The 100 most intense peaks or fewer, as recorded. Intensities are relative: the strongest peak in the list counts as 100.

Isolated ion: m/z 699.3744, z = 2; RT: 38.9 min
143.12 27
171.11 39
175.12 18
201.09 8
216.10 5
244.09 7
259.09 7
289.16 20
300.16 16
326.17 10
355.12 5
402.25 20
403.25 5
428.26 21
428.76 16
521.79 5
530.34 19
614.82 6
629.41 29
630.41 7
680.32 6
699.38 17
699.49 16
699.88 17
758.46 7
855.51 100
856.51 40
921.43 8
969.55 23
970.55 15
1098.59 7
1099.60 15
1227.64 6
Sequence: VAEENPEVKLGGR 0.99
Modified residues: none
Monoisotopic mass: 1396.7310 Da
Mass error: +2.3 ppm
Bonds covered: 10 of 12
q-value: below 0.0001
Measured neutral mass: 1396.734 Da
Fragment matches: 175.12 y1+, 289.16 y3+, 402.25 y4+, 530.34 y5+, 629.41 y6+, 758.46 y7+, 855.51 y8+, 428.26 y8++, 969.55 y9+, 1098.59 y10+, 1227.64 y11+, 171.11 b2+, 300.16 b3+, 143.12 a2+, 201.09 internal AE, 216.10 internal EN-CO, 244.09 internal EN, 259.09 internal EE, 326.17 internal PEV, 403.25 y4+ M+1, 428.76 y8++ M+1, 630.41 y6+ M+1, 856.51 y8+ M+1, 970.55 y9+ M+1

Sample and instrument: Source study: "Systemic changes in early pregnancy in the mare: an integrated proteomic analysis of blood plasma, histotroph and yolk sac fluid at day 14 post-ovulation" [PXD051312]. The sample analysed here came from Equus caballus. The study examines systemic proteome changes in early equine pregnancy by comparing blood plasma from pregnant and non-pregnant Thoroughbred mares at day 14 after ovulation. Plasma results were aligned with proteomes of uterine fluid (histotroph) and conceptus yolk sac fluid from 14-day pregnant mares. enzyme=trypsin. Fragmentation: HCD.